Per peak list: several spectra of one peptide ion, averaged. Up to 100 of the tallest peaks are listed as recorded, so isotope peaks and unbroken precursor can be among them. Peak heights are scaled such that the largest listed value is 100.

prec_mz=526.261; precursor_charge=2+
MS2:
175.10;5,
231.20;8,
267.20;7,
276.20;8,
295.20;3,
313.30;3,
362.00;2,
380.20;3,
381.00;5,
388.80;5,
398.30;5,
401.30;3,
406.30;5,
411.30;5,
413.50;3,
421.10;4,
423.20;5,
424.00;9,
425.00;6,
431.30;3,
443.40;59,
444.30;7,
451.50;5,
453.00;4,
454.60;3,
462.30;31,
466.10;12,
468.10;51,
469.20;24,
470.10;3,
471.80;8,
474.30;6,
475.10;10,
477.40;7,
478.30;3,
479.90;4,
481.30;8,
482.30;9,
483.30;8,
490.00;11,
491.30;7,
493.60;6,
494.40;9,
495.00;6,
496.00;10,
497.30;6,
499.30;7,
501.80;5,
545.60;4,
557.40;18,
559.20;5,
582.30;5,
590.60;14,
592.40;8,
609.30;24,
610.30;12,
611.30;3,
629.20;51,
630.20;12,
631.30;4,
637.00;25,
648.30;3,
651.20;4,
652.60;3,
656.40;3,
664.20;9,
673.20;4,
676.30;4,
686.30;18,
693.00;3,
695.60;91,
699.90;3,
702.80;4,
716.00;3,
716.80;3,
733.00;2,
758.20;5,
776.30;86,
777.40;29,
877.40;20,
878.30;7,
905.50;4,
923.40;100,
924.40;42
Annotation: y7 at 923.40, y6 at 776.30, y3 at 443.40, y5 at 629.20, y7 isotope at 924.40, y7++ at 462.30, y6 isotope at 777.40, b5 at 609.30, b7 at 877.40, b5 isotope at 610.30, y5 isotope at 630.20, b4 at 494.40, b2 at 276.20, b7 isotope at 878.30, y3 isotope at 444.30, b3 at 423.20, y1 at 175.10, b3-NH3 at 406.30, y7-H2O at 905.50
Likeliest peptide: KFFADMHR
Chance of being right: 99%
Modified residues: none
Theoretical neutral mass: 1050.5069 Da
Protein match: Oxygen-insensitive NAD(P)H nitroreductase (nfsB, P38489)
Protein's organism: Escherichia coli
Order taken from the database: M6-H7

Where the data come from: Species: Escherichia coli. Tandem mass spectra were obtained by CID. Expect fragment mass errors of up to 0.5 m/z.